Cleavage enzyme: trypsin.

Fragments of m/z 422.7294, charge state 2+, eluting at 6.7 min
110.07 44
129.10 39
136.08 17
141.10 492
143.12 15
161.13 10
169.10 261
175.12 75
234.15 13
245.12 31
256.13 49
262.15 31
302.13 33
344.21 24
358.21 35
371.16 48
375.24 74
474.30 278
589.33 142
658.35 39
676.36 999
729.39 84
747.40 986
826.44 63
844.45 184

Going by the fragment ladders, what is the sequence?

With a charge of 2+, the precursor at m/z 422.7294 amounts to 843.444 Da as a neutral molecule.

y-ion ladder, read starting at the C-terminus, from H2O plus a proton (19.018):
y1 175.12: +156.10 = R
y2 262.15: +87.03 = S
y3 375.24: +113.09 = L/I
y4 474.30: +99.06 = V
y5 589.33: +115.03 = D
y6 676.36: +87.03 = S
y7 747.40: +71.04 = A
Delta (MH+ - last y): 97.05 = P

b series (read from the N-terminus; start 1.007, a proton):
b2 169.10: +168.09 = possibly A + P (order not shown)
b3 256.13: +87.03 = S
b4 371.16: +115.03 = D

It matches PASDVLSR, which is 843.445 Da by calculation. These steps cannot tell L from I.

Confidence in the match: firm
Marked peaks: y1 = 175.12 | y2 = 262.15 | y3 = 375.24 | y4 = 474.30 | y5 = 589.33 | y6 = 676.36 | y7 = 747.40 | b2 = 169.10 | b3 = 256.13 | b4 = 371.16 | y2-17 = 245.12 | y3-17 = 358.21 | y6-18 = 658.35 | y7-18 = 729.39 | a2 = 141.10 | precursor = 844.45 | internal SDV = 302.13